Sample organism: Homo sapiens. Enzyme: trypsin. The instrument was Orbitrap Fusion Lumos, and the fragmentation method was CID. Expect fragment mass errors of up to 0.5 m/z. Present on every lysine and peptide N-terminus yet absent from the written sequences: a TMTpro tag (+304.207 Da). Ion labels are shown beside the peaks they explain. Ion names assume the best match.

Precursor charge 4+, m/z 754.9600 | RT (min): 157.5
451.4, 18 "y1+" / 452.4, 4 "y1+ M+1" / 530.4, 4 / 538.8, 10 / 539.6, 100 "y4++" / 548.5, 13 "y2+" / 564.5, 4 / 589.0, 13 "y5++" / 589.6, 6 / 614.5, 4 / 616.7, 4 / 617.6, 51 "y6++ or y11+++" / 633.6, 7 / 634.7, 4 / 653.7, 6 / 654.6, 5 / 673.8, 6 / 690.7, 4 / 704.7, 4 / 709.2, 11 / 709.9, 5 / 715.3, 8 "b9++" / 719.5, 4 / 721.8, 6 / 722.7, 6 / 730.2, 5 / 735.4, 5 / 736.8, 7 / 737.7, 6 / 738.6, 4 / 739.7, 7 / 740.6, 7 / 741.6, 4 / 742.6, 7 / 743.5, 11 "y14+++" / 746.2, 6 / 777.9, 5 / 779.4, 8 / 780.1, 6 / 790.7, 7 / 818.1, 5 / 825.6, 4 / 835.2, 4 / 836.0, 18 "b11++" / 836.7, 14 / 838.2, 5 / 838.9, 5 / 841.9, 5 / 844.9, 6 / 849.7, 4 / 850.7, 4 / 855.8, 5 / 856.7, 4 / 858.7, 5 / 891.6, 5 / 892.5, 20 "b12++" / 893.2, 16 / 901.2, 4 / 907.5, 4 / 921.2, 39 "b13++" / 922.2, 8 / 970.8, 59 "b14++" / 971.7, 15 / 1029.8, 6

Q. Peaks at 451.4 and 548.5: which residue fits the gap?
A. Subtraction gives 97.1, which matches the residue mass of proline (P) (97.1).

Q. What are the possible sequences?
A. ILEETLYVYELLGVPKPK
Estimated probability: 0.99

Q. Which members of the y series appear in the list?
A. y1, y2, y4, y5 and y14.